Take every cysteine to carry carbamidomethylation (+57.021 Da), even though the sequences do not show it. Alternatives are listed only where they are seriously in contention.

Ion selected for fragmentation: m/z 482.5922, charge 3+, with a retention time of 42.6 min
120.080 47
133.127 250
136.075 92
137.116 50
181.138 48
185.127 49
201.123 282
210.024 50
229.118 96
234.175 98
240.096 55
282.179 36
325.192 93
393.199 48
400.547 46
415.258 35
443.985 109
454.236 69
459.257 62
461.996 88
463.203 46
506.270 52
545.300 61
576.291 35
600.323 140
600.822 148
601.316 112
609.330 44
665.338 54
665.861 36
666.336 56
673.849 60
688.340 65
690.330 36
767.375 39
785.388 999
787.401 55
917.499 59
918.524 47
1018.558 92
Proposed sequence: VEQATK[Label:2H(4)]PSFESGR[Label:13C(6)]
Estimated confidence: 0.99
PTMs: a SILAC label on K6 and a heavy SILAC label on R13
Calculated mass: 1444.7555 Da
Precursor mass error: -0.5 ppm
Share of listed intensity explained: 66%
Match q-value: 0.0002
Taxon: Homo sapiens
Neutral mass: 1444.755 Da
Residues the ladder does not order: S8-F9, S11-G12
Annotation: 785.388 y7 | 201.123 a2 | 600.822 y11-NH3 2+ | 600.323 y11-H2O 2+ | 234.175 int TK[Label:2H(4)] | 229.118 b2 | 325.192 y3 | 1018.558 y9 | 454.236 y4 | 688.340 y6 | 459.257 y8 2+ | 545.300 y10 2+ | 673.849 y12 2+ | 917.499 y8 | 665.338 y12-NH3 2+ | 181.138 y1 | 393.199 y7 2+ | 120.080 Imm-F | 609.330 y11 2+ | 767.375 y7-H2O

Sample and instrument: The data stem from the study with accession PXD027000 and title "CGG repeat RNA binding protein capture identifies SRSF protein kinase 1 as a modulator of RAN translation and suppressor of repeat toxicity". Material from Homo sapiens was analysed. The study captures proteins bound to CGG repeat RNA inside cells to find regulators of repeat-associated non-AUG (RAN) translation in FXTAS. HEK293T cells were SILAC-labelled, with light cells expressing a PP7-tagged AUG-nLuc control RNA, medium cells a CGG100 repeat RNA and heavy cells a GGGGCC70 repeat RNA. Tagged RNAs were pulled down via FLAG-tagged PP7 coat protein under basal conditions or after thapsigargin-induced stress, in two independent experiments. Sample details: strain: HEK293T; material: cells; extract: FLAG pull-down of PP7-tagged RNA. The protein sample was treated with trypsin for digestion. Mass spectrometer Orbitrap Fusion, fragmentation HCD.